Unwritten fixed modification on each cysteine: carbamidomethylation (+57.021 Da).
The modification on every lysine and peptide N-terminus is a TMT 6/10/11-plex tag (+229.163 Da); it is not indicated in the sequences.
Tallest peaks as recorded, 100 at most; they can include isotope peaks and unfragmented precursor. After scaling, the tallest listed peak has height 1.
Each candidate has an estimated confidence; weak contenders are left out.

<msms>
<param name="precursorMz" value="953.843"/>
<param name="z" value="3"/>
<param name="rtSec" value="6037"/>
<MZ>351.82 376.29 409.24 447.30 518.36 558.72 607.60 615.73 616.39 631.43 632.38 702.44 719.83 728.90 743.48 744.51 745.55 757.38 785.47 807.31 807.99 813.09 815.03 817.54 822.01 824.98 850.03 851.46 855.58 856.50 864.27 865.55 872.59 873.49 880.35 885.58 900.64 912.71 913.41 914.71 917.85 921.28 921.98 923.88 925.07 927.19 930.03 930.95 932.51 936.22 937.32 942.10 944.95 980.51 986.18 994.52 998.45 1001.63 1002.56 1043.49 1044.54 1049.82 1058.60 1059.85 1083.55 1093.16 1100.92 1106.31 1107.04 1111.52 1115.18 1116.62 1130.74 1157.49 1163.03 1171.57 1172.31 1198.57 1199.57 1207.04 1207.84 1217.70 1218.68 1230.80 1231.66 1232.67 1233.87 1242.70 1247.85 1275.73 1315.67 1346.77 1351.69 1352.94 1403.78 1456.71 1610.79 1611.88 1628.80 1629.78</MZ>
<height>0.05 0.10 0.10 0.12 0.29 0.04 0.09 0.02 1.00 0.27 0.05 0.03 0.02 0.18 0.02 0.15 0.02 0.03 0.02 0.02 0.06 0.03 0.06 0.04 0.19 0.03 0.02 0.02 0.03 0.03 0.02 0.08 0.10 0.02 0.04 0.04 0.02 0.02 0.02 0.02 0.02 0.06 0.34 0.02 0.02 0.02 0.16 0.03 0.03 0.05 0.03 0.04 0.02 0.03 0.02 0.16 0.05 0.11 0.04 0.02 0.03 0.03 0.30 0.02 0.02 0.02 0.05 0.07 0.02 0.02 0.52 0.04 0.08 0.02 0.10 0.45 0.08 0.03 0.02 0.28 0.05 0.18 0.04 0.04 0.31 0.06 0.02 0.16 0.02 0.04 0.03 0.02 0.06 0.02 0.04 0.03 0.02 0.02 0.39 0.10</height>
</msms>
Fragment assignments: 376.29 y1, 447.30 y2, 518.36 y3, 631.43 y4, 744.51 y5, 872.59 y6, 1001.63 y7, 1130.74 y8, 1217.70 y9, 1403.78 y10, 1628.80 y12, 815.03 y12++, 351.82 b2++, 817.54 b3, 409.24 b3++, 1116.62 b6, 1231.66 b7, 616.39 b7++, 1456.71 b9, 728.90 b9++, 822.01 b10++, 865.55 b11++, 994.52 b13++, 1058.60 b14++, 1115.18 b15++, 1171.57 b16++, 1207.04 b17++, 1242.70 b18++, 855.58 y6-NH3, 1611.88 y12-NH3, 1163.03 b16-NH3++ or b16-H2O++, 632.38 y4 iso1, 745.55 y5 iso1, 873.49 y6 iso1, 1218.68 y9 iso1, 1232.67 b7 iso1, 1629.78 y12 iso1
Sequence: KDDANNDPQWSEEQLIAAK - high
Formula: C116[13C]12H202N29[15N]3O41
Bonds covered: 14 of 18
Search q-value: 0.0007
Protein's organism: Homo sapiens
Neutral mass: 2858.507 Da
Peptide ends: one end was not made by the enzyme

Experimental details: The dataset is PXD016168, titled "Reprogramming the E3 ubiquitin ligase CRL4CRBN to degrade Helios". The biological material was derived from Homo sapiens. The digest was prepared with trypsin. Mass spectrometer: Orbitrap Fusion Lumos. Fragmentation method: CID. Low-resolution MS/MS; allow 0.5 m/z on fragment masses.